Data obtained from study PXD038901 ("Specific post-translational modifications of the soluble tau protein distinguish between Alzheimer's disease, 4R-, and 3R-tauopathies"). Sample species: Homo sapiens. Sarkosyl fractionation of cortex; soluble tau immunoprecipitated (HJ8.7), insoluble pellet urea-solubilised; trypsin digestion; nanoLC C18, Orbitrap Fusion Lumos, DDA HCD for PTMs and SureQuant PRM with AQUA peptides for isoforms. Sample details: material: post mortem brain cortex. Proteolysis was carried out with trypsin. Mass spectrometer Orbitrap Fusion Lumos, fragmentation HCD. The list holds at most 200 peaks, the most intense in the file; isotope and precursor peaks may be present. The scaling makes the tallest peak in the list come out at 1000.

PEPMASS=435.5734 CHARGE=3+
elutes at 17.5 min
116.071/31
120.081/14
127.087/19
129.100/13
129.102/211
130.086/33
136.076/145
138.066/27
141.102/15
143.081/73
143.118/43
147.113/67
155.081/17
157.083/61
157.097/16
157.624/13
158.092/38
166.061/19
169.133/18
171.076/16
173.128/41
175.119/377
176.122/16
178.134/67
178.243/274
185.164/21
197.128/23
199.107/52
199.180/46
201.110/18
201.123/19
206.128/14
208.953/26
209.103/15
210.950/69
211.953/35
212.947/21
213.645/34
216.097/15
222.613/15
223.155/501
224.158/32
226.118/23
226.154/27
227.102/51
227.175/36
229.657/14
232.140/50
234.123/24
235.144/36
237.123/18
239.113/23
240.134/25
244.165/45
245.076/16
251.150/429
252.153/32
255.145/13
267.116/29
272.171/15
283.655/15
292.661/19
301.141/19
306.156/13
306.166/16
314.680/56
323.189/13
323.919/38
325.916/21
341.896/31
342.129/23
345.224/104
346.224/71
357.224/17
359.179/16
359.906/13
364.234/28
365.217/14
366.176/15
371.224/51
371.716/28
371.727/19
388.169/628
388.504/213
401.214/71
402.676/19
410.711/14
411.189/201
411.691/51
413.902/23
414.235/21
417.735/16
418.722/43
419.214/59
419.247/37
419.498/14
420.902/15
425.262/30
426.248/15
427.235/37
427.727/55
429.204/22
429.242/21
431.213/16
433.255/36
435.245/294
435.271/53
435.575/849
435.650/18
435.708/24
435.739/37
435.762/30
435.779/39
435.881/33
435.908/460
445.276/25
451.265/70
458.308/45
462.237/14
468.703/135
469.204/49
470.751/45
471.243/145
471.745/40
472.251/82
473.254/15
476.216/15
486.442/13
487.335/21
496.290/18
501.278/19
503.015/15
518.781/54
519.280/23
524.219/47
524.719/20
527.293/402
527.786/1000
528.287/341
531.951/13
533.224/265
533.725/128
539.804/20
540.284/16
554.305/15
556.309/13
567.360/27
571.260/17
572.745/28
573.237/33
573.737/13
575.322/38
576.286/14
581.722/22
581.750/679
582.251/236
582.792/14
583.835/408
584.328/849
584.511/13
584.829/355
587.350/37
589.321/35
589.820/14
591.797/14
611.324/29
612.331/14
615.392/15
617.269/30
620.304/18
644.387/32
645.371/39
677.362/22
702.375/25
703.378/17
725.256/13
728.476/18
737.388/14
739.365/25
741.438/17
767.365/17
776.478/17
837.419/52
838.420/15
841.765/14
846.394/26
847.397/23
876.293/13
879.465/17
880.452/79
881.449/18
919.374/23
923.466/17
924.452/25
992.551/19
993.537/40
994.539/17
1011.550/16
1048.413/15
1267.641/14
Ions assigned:
y1: 175.119
y3: 401.214
y3^2+: 201.110
y5^2+: 314.680
y7^2+: 427.727
y8^2+: 471.243
y9^2+: 527.786
y10^2+: 584.328
b2: 251.150
b3: 364.234
b4: 451.265
b6: 677.362
b9^2+: 501.278
y1-NH3: 158.092
y5-NH3: 611.324
y5-NH3^2+: 306.166
y7-NH3: 837.419
y7-H2O^2+: 418.722
y7-NH3^2+: 419.214
y8-H2O: 923.466
y8-NH3: 924.452
y8-H2O^2+: 462.237
y9-H2O^2+: 518.781
y10-H2O^2+: 575.322
b4-H2O: 433.255
a2: 223.155
parent^3+: 435.575
LS-CO internal: 173.128
PQ[Deamidated]-CO internal: 199.107
LL-CO internal: 199.180
LS internal: 201.123
PQ[Deamidated] internal: 227.102
LL internal: 227.175
y1 isotope: 176.122
a2 isotope: 224.158
b2 isotope: 252.153
y8^2+ isotope: 471.745
y9-H2O^2+ isotope: 519.280
y9^2+ isotope: 528.287
y10^2+ isotope: 584.829
y5-NH3 isotope: 612.331
y7-NH3 isotope: 838.420
Candidates, best first:
  HLLSPQ[Deamidated]RAPER - 98%
PTMs: deamidation on Q6
Formula: C56H93N19O17
Cleavages seen: 8 of 10
From protein: Laminin subunit alpha-2 (LAMA2, P24043)
Location: 1621-1631
Organism: Homo sapiens
Residues whose order the peaks leave open: P5-Q6, R7-A8